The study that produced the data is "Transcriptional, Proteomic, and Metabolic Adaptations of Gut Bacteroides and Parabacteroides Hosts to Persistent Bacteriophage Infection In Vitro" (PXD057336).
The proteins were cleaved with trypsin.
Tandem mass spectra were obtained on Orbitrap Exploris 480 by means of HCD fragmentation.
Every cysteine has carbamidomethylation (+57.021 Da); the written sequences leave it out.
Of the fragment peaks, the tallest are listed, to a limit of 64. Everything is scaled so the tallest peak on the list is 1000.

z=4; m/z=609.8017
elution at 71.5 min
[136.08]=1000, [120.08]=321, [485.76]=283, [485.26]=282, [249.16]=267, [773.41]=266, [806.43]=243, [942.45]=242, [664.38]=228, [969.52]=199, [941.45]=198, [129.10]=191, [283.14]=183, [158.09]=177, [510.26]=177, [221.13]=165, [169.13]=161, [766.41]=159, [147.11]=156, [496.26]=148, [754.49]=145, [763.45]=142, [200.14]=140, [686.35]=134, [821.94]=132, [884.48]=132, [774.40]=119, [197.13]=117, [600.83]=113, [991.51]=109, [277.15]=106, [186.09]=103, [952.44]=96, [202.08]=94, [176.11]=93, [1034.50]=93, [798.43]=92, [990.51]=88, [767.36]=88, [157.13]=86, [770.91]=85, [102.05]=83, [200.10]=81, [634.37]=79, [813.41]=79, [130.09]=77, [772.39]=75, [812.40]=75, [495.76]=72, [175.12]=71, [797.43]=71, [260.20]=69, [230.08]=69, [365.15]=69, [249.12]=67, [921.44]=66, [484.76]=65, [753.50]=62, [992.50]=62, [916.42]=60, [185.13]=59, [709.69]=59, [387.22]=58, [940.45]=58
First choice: YFDNEGVATEHRPIFEN(+0.98)GVLK, 0.40
Measured neutral mass: 2435.178 Da
Assigned peaks:
[136.08]=1000 <immonium Y>, [120.08]=321 <immonium F>, [485.76]=283 <unknown>, [485.26]=282 <unknown>, [249.16]=267 <unknown>, [773.41]=266 <unknown>, [806.43]=243 <y14++>, [942.45]=242 <unknown>, [664.38]=228 <unknown>, [969.52]=199 <unknown>, [941.45]=198 <unknown>, [129.10]=191 <y1-H2O>, [283.14]=183 <a2>, [158.09]=177 <unknown>, [510.26]=177 <unknown>, [221.13]=165 <unknown>, [169.13]=161 <unknown>, [766.41]=159 <unknown>, [147.11]=156 <y1>, [496.26]=148 <unknown>, [754.49]=145 <unknown>, [763.45]=142 <unknown>, [200.14]=140 <unknown>, [686.35]=134 <unknown>, [821.94]=132 <unknown>, [884.48]=132 <y16++>, [774.40]=119 <unknown>, [197.13]=117 <unknown>, [600.83]=113 <unknown>, [991.51]=109 <unknown>, [277.15]=106 <unknown>, [186.09]=103 <unknown>, [952.44]=96 <unknown>, [202.08]=94 <unknown>, [176.11]=93 <unknown>, [1034.50]=93 <unknown>, [798.43]=92 <unknown>, [990.51]=88 <unknown>, [767.36]=88 <unknown>, [157.13]=86 <unknown>, [770.91]=85 <y13++>, [102.05]=83 <immonium E>, [200.10]=81 <unknown>, [634.37]=79 <unknown>, [813.41]=79 <unknown>, [130.09]=77 <y1-NH3>, [772.39]=75 <unknown>, [812.40]=75 <unknown>, [495.76]=72 <unknown>, [175.12]=71 <unknown>, [797.43]=71 <unknown>, [260.20]=69 <y2>, [230.08]=69 <unknown>, [365.15]=69 <unknown>, [249.12]=67 <unknown>, [921.44]=66 <unknown>, [484.76]=65 <unknown>, [753.50]=62 <unknown>, [992.50]=62 <unknown>, [916.42]=60 <unknown>, [185.13]=59 <unknown>, [709.69]=59 <unknown>, [387.22]=58 <unknown>, [940.45]=58 <unknown>